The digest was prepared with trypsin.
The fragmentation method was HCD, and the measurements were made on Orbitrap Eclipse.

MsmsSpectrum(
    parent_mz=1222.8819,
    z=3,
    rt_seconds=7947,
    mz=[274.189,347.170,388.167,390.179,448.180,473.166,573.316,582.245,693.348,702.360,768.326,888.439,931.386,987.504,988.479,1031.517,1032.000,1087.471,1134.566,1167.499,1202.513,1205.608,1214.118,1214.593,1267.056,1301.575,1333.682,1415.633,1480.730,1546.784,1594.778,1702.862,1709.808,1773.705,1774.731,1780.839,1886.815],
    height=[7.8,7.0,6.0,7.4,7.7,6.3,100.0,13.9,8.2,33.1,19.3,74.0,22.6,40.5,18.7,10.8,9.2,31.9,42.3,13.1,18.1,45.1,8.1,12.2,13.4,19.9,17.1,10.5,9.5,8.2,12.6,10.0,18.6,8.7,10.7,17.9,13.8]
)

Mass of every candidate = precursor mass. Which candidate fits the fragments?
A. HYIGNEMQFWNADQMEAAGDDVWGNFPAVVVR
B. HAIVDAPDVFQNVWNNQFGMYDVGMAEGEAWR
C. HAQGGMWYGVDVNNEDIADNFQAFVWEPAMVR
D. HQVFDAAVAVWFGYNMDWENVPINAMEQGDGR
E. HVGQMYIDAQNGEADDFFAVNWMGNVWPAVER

(C)
b and y ions matched: 1 for A, 1 for B, 23 for C, 1 for D and 1 for E.

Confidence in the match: 99%
Fragment ions:
y5+ 573.32
y7+ 888.44
y10+ 1205.61
y9+ 1134.57
y8+ 987.50
y6+ 702.36
b10+ 1087.47
b8+ 931.39
b12+ 1301.58
b7+ 768.33
y14+ 1709.81
b11+ 1202.51
y15+ 1780.84
y11+ 1333.68
b6+ 582.25
b17+ 1886.82
b23++ 1267.06
b21++ 1167.50
y13+ 1594.78
b13+ 1415.63
y12+ 1480.73
b16+ 1773.71
y2+ 274.19
internal ADNF 448.18
internal NFQ 390.18
internal FQA 347.17